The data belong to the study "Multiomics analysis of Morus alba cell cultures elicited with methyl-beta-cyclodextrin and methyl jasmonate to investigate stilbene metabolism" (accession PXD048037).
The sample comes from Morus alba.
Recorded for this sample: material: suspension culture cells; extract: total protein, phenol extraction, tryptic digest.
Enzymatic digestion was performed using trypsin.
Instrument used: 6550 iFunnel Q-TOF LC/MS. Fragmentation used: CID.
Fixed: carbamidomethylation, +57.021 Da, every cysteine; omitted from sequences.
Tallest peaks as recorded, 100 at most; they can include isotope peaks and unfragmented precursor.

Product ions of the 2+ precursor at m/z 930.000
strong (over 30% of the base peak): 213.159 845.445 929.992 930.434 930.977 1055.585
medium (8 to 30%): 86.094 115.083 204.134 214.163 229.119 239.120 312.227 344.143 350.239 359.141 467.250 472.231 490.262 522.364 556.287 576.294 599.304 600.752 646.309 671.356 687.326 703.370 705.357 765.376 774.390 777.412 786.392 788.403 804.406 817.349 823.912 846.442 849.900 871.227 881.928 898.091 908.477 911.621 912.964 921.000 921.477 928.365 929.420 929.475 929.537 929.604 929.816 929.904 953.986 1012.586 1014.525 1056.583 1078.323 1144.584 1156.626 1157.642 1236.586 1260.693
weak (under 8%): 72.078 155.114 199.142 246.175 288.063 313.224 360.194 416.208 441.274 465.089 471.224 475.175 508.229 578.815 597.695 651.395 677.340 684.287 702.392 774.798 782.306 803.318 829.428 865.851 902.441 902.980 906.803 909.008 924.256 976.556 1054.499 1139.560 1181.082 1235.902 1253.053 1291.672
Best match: LVVEDFTPLPSK[Carbamyl]GQTGK
Reliability: more likely than not
Neutral mass: 1857.985 Da
Fragment assignments: 72.078 [imm. V], 86.094 [imm. L/I], 199.142 [internal VV], 204.134 [y2+], 213.159 [b2+], 214.163 [b2+ 13C], 229.119 [internal VE], 312.227 [b3+], 344.143 [internal VED], 416.208 [y4-NH3+], 441.274 [b4+], 490.262 [y5+], 556.287 [b5+], 578.815 [y11++], 703.370 [b6+], 705.357 [b13-NH3++], 765.376 [y14-H2O++], 774.390 [y14++], 786.392 [b7-H2O+], 804.406 [b7+], 823.912 [y15++], 845.445 [y8+], 846.442 [y8+ 13C], 921.000 [precursor-H2O++], 921.477 [precursor-NH3++], 929.992 [precursor++], 1055.585 [y10+], 1056.583 [y10+ 13C], 1156.626 [y11+]